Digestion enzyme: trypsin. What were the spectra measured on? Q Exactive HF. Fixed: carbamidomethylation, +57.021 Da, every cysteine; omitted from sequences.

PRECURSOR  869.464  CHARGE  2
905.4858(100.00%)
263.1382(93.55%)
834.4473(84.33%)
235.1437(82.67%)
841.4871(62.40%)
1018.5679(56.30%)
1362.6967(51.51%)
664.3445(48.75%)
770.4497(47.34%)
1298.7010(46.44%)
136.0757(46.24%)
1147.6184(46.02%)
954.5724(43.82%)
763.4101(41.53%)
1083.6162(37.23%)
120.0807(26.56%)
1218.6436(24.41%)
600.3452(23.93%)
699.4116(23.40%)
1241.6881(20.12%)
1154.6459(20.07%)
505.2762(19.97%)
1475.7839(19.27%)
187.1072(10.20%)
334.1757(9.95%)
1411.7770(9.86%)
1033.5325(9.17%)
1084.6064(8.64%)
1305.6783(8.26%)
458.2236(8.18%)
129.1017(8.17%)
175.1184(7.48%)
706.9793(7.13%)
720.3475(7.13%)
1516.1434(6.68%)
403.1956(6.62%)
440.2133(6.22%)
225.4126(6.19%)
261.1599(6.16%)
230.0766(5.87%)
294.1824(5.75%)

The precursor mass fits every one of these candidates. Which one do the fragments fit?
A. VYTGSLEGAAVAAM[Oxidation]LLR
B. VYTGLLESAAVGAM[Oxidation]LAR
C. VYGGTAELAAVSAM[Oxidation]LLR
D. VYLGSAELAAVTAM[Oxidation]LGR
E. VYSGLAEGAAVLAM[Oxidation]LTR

It is D, VYLGSAELAAVTAM[Oxidation]LGR. b and y ions matched to peaks: 3 for A, 3 for B, 3 for C, 13 for D and 7 for E.

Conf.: near certain
Fragment assignments:
136.0757: imm(Y)
175.1184: y1
235.1437: a2
263.1382: b2
334.1757: internal-YLG
600.3452: y6-CH4SO
664.3445: y6
699.4116: y7-CH4SO
720.3475: b7
763.4101: y7
770.4497: y8-CH4SO
834.4473: y8
841.4871: y9-CH4SO
905.4858: y9
954.5724: y10-CH4SO
1018.5679: y10
1083.6162: y11-CH4SO
1147.6184: y11
1154.6459: y12-CH4SO
1218.6436: y12
1241.6881: y13-CH4SO
1298.7010: y14-CH4SO
1305.6783: y13
1362.6967: y14
1411.7770: y15-CH4SO
1475.7839: y15